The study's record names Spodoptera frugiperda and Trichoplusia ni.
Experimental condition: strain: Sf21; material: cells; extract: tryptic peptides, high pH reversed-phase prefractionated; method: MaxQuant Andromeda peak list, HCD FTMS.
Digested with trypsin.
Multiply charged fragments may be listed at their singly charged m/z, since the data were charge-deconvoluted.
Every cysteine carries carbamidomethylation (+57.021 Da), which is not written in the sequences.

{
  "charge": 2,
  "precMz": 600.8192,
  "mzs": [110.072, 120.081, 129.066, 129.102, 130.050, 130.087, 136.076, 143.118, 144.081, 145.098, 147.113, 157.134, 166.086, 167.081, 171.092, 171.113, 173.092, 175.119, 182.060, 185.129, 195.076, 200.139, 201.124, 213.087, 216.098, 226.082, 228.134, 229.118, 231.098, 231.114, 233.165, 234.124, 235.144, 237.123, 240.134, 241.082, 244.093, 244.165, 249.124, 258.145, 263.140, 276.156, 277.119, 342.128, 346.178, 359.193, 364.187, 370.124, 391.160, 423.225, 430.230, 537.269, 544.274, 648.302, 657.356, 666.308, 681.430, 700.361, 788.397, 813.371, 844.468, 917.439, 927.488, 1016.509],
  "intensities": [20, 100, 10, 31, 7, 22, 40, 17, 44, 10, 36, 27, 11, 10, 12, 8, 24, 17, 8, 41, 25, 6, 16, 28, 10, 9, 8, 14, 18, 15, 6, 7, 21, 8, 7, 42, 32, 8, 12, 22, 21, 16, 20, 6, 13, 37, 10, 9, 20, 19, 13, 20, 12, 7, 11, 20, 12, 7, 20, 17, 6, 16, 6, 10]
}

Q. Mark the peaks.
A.
b2 185.129
y3 359.193
y1 147.113
y1-H2O 129.102
a2 157.134
y1-NH3 130.087
y7 788.397
y8 917.439
y4 430.230
y9 1016.509

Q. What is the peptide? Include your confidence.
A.
* IAVEMLNAPDK	near certain, 99%

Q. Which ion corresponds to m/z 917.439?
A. You are looking at y8 at m/z 917.439, which corresponds to the last 8 residues (EMLNAPDK), charge 1+.

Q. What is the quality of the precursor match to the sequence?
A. Calculation gives m/z 600.8183, hence an error of +1.5 ppm.

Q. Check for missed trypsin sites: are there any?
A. No, none.

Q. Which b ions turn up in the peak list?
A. b2.